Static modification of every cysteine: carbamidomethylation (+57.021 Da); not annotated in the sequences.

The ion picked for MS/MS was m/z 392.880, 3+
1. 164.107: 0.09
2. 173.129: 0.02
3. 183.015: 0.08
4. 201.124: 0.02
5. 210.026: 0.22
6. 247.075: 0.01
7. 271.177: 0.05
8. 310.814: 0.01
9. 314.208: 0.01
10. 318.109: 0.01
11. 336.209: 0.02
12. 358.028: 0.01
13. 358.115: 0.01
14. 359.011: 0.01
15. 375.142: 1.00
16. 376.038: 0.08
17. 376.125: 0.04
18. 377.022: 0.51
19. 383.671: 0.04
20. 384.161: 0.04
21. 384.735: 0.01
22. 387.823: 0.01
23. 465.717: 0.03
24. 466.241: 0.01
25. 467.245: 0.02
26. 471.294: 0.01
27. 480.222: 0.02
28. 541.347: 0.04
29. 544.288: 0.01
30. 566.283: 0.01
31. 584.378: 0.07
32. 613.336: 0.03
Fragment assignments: 566.283 [b5]
Peptide call: PELPEVEHVK 0.60

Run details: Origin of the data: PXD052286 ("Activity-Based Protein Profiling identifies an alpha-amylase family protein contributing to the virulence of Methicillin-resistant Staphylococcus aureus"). Sample organism: Staphylococcus aureus. Recorded for this sample: strain: USA300 JE2; material: cells; medium: tryptic soy agar with 100 mM MgCl2; time: 24 h growth; extract: streptavidin enrichment of probe-labelled proteins. Proteins were proteolysed with trypsin. Mass spectrometer: LTQ Orbitrap. Fragmentation method: CID.